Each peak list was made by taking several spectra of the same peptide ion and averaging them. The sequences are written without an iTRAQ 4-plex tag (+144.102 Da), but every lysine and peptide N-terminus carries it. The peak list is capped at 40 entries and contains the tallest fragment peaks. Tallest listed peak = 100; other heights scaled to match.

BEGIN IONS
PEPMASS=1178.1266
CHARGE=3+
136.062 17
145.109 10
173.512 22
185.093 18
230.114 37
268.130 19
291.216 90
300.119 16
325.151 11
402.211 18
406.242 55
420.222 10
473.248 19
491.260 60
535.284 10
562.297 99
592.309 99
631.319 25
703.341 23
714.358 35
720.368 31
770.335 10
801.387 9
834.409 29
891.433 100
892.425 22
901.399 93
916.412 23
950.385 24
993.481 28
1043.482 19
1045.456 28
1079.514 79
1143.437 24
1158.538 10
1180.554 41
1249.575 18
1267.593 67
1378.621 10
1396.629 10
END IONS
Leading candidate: STSAAS[Phospho]TS[Phospho]DEIS[Phospho]GSEGPSTESTSTGNQGEDK
Certainty: 35%
Alternative assignments: STSAAS[Phospho]TS[Phospho]DEISGS[Phospho]EGPSTESTSTGNQGEDK, 30%; STSAAS[Phospho]T[Phospho]SDEIS[Phospho]GSEGPSTESTSTGNQGEDK, 15%; STSAAS[Phospho]T[Phospho]SDEISGS[Phospho]EGPSTESTSTGNQGEDK, 15%
Too few site-determining ions to place the modification firmly.
From protein: High molecular weight rhoptry protein 3 (RhopH3, Q8I395); Position in protein: 793-823; Species: Plasmodium falciparum
Annotated peaks (first sequence):
291.216,y1
406.242,y2
535.284,y3
592.309,y4
720.368,y5
834.409,y6
891.433,y7
1079.514,y9
1180.554,y10
1267.593,y11
1396.629,y12
420.222,b3
491.260,b4
562.297,b5
703.341,y5-17
1249.575,y11-18
1378.621,y12-18
402.211,b3-18
473.248,b4-18
631.319,b6-98
1143.437,b10-98
185.093,int(PS)
230.114,int(SAA)
145.109,cleaved tag
892.425,y7 isotope

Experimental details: Organism of origin: Plasmodium falciparum. Fragmentation type: HCD.